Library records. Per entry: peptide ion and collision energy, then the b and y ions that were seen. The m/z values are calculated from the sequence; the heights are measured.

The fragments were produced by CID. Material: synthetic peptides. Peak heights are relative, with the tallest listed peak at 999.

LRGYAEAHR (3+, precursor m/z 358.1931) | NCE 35
135.600   30 <b2 2+>
156.593   270 <y2 2+>
175.119   310 <y1>
192.111   669 <y3 2+>
245.642   20 <b4 2+>
256.632   90 <y4 2+>
270.192   30 <b2>
281.161   90 <b5 2+>
292.151   150 <y5 2+>
312.178   629 <y2>
327.214   40 <b3>
345.682   150 <b6 2+>
381.201   50 <b7 2+>
383.215   999 <y3>
402.193   50 <y7 2+>
449.730   110 <b8 2+>
480.244   30 <y8 2+>
490.277   320 <b4>
512.258   390 <y4>
561.314   539 <b5>
583.295   40 <y5>
690.357   420 <b6>
761.394   80 <b7>

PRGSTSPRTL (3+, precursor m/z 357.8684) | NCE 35
243.655   380 <y4 2+>
250.135   50 <b5 2+>
254.161   20 <b2>
287.171   130 <y5 2+>
293.651   350 <b6 2+>
337.695   190 <y6 2+>
342.177   40 <b7 2+>
389.251   20 <y3>
398.215   30 <b4>
470.752   60 <b9 2+>
486.303   999 <y4>
487.773   230 <y9 2+>
499.262   80 <b5>
573.336   60 <y5>
586.294   90 <b6>

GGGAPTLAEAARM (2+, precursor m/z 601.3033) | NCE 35
243.109   110 <b4>
306.159   80 <y2>
340.162   10 <b5>
377.197   70 <y3>
441.209   30 <b6>
448.234   130 <y4>
480.253   999 <y9 2+>
515.771   30 <y10 2+>
526.778   539 <b12 2+>
544.282   10 <y11 2+>
554.293   140 <b7>
572.793   20 <y12 2+>
577.276   140 <y5>
625.330   70 <b8>
648.313   280 <y6>
754.373   90 <b9>
761.397   90 <y7>
825.410   50 <b10>
862.445   50 <y8>
896.447   90 <b11>
959.498   629 <y9>
1052.548   20 <b12>

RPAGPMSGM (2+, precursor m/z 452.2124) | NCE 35
150.058   340 <y1>
207.080   300 <y2>
254.161   260 <b2>
294.112   370 <y3>
305.660   30 <b6 2+>
325.198   140 <b3>
349.176   140 <b7 2+>
377.687   410 <b8 2+>
382.220   120 <b4>
425.152   90 <y4>
479.272   20 <b5>
522.205   120 <y5>
579.227   110 <y6>
610.313   999 <b6>
650.264   140 <y7>
697.345   669 <b7>
754.366   569 <b8>

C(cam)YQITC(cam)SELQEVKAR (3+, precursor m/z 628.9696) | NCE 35
187.629   10 <y3 2+>
246.156   20 <y2>
324.101   100 <b2>
365.714   10 <y6 2+>
374.251   30 <y3>
422.256   40 <y7 2+>
452.160   190 <b3>
473.319   40 <y4>
530.293   80 <y9 2+>
565.244   120 <b4>
602.362   60 <y5>
610.309   200 <y10 2+>
660.832   789 <y11 2+>
666.292   10 <b5>
717.375   649 <y12 2+>
730.421   40 <y6>
781.404   999 <y13 2+>
820.376   10 <b13 2+>
843.505   20 <y7>
862.935   80 <y14 2+>
1042.397   10 <b8>